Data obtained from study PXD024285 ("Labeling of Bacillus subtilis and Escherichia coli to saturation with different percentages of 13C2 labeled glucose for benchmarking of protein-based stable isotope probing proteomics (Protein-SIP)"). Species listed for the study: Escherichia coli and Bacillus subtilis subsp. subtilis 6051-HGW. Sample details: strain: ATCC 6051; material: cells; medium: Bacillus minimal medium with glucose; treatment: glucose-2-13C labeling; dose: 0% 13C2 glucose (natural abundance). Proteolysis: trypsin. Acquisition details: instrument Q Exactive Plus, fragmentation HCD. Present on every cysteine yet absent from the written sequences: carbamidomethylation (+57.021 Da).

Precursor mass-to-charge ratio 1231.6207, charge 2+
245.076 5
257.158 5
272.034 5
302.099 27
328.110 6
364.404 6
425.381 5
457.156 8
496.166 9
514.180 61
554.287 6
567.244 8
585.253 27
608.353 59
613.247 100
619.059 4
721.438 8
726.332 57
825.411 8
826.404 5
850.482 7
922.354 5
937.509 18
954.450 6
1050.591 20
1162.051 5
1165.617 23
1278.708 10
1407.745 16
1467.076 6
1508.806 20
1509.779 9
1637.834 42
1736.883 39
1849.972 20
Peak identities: 608.35 is y5+, 721.44 is y6+, 850.48 is y7+, 937.51 is y8+, 1050.59 is y9+, 1165.62 is y10+, 1278.71 is y11+, 1407.75 is y12+, 1508.81 is y13+, 1637.83 is y14+, 1736.88 is y15+, 1849.97 is y16+, 328.11 is b3+, 457.16 is b4+, 514.18 is b5+, 613.25 is b6+, 726.33 is b7+, 825.41 is b8+, 954.45 is b9+, 496.17 is b5-H2O+, 585.25 is a6+, 245.08 is int(DE), 302.10 is int(DEG)
Shortlist:
* (-17.03)-QTDEGVIVETEIDLSELPHVQK	99%
Modified residues: cyclisation to pyroglutamate on the N-terminus
Elemental formula: C107H172N26O40
Calculated mass: 2461.2224 Da
Mass error: +1.8 ppm
Matched intensity: 90%
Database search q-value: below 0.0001
Observed mass: 2461.227 Da
Order not fixed by the main ion series: Q1-D3, P18-K22